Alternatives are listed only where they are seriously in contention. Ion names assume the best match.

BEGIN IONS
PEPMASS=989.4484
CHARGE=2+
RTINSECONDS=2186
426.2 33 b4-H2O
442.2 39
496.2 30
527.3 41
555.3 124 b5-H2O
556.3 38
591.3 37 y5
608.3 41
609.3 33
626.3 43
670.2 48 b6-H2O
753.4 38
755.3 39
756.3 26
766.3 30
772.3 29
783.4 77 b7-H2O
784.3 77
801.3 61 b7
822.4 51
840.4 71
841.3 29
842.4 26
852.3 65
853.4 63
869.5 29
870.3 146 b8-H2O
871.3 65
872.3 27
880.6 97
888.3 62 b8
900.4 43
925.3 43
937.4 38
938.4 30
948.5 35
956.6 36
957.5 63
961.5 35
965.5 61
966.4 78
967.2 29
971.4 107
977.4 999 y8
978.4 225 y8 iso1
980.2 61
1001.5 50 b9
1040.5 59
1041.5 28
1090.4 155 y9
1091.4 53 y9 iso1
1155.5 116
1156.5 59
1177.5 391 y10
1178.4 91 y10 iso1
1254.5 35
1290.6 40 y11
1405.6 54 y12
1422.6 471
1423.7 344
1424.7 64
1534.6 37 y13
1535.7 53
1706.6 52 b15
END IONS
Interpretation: ENSIEDISLPEC[+57.0215]TAM[+15.9949]PR, 99%
PTMs: carbamidomethylation on C12 and oxidation on M15 | Formula: C80H132N22O32S2 | Calculated mass: 1976.8819 Da | Matched intensity: 48% | Bond coverage: 8 of 16 | Neutral mass: 1976.882 Da | Order not fixed by the main ion series: E1-I4, P10-C12, T13-M15, P16-R17

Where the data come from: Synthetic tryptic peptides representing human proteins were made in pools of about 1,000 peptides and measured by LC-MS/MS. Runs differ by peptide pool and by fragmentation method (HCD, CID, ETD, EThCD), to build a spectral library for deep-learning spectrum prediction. Sample conditions: run type: standard; material: synthetic tryptic peptide pool. For these measurements the instrument was Orbitrap Fusion ETD and fragmentation was done by CID. Low-resolution MS/MS; allow 0.5 m/z on fragment masses. The peptides are synthetic standards.